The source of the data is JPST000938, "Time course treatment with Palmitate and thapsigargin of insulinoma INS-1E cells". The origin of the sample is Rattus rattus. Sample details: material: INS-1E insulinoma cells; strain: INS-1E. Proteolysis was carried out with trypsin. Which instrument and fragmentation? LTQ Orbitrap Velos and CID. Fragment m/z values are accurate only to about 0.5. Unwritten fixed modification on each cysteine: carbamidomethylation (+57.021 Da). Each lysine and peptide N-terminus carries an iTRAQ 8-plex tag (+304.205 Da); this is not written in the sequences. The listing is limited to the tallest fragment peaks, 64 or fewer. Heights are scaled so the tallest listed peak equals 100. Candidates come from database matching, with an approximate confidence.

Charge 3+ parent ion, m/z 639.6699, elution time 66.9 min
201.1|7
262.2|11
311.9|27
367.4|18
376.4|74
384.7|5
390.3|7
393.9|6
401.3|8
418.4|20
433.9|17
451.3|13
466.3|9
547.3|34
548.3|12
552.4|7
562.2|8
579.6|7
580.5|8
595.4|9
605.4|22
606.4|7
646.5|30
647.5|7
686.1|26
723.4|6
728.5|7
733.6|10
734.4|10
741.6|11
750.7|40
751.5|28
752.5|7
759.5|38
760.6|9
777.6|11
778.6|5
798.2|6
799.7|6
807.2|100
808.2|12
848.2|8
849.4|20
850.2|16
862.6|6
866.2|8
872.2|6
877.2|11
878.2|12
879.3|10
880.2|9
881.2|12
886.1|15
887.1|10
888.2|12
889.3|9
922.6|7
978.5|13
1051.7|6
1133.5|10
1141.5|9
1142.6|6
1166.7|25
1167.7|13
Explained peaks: y2+ 262.2 | y5++ 311.9 | y6-H2O++ 367.4 | y6++ 376.4 | a1+ 390.3 | y3-NH3+ 401.3 | b1+ or y3+ 418.4 | y7++ 433.9 | b2+ 547.3 | y5-NH3+ 605.4 | y5-NH3+ M+1 606.4 | b3+ 646.5 | b3+ M+1 647.5 | y11++ 686.1 | y6-NH3+ 734.4 | b10++ or y12++ 750.7 | b4+ 759.5 | b4+ M+1 760.6 | b12++ 872.2 | b5+ 922.6 | y8-NH3+ 978.5 | b6+ 1051.7 | y9-NH3+ 1141.5 | y9-NH3+ M+1 1142.6 | b7+ 1166.7 | b7+ M+1 1167.7
Assignment: IEVLYEDEGFRSR
Probability correct: 99%
Alternative assignments: none close
PTMs: only the fixed ones | Formula: C78[13C]7H133N22[15N]O27 | Calculated mass: 1915.9946 Da | Mass error: -3.5 ppm | Explained intensity: 51% | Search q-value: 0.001 | Source protein: 26S proteasome non-ATPase regulatory subunit 1 (Psmd1, O88761) | Residues: 45-57 | Stretches of unproven order: I1-E2, G9-R11